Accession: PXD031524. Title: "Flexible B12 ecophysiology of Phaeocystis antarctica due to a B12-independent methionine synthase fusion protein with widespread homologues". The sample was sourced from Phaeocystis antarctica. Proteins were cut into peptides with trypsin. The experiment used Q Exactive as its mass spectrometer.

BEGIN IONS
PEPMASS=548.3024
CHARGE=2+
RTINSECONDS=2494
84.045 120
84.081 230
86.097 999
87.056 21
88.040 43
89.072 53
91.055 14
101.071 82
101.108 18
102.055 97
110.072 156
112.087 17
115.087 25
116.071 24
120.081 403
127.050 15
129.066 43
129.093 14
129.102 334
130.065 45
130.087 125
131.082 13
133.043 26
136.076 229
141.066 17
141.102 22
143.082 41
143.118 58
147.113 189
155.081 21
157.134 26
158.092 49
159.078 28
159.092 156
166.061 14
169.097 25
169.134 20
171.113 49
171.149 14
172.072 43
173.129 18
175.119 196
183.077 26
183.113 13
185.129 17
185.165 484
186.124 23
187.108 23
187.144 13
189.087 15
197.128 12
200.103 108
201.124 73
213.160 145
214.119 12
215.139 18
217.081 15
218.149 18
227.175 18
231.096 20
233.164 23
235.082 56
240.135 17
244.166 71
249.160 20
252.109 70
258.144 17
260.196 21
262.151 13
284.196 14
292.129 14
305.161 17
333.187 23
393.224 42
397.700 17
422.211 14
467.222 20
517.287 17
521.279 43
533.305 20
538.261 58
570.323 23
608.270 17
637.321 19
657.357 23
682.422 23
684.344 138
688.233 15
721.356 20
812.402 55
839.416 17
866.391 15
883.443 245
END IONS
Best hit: LVAQYQAFR 99%
PTMs: none
Elemental formula: C51H78N14O13
Precursor error: +2.7 ppm
Intensity explained: 55%
Bond coverage: 6 of 8
Source protein: Plastid lipid-associated protein/fibrillin conserved domain-containing protein (PANT1444_LOCUS21760, A0A7S0NGC6)
Protein positions: 245-253
Organism: Phaeocystis antarctica
Measured neutral mass: 1094.590 Da
Matched peaks: 86.097 [Imm-L/I], 185.165 [a2+], 120.081 [Imm-F], 883.443 [y7+], 136.076 [Imm-Y], 175.119 [y1+], 213.160 [b2+], 684.344 [y5+], 84.045 [Imm-Q-NH3], 200.103 [internal AQ], 101.071 [Imm-Q], 143.118 [internal VA-CO], 812.402 [y6+], 171.113 [internal VA], 158.092 [y1-NH3+], 521.279 [y4+], 393.224 [y3+], 112.087 [Imm-R-NH3], 305.161 [y2-NH3+], 292.129 [internal QY], 284.196 [b3+]